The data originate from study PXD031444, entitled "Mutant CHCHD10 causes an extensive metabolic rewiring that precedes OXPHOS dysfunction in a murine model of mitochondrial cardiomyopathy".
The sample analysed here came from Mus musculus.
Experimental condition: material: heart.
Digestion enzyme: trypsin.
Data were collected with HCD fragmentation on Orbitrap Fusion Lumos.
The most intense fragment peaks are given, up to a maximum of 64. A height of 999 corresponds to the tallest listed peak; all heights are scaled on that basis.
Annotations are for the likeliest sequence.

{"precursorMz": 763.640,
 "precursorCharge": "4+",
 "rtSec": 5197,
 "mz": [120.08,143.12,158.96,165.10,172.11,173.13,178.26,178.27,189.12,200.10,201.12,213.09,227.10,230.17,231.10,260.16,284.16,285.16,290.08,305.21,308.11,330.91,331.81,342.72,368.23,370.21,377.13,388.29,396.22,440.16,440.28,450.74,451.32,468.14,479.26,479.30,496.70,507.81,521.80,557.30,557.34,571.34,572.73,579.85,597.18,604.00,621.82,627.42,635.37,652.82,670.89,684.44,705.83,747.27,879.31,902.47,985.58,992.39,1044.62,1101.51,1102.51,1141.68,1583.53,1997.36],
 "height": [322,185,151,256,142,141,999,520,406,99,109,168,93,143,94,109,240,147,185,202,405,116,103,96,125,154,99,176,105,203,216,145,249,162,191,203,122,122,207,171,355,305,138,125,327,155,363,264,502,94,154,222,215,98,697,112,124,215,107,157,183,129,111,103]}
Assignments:
189.12  y2 +GL
260.16  y3 +A
902.47  y10
308.11  b2 +FC[Carbamidomethyl]
468.14  b3 +C[Carbamidomethyl]
597.18  b4 +E
879.31  b8
992.39  b9 +L
370.21  y4-H2O
285.16  internal GVQ
396.22  internal PAGGL
627.42  internal PPK[TMTpro]
684.44  internal PPK[TMTpro]G
120.08  F immonium
305.21  tag ion
Match: FC[Carbamidomethyl]C[Carbamidomethyl]EPAGGLTSLTEPPK[TMTpro]GPGFGVQAGL
Chance of being right: 0.90
Mods: carbamidomethylation on C2, carbamidomethylation on C3 and a TMTpro tag on K17 | Formula: C129[13C]7H212N32[15N]2O41S2 | Calculated mass: 3050.5166 Da | Matched intensity: 29% | Backbone bonds with an ion: 8 of 26 | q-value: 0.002 | Species: Mus musculus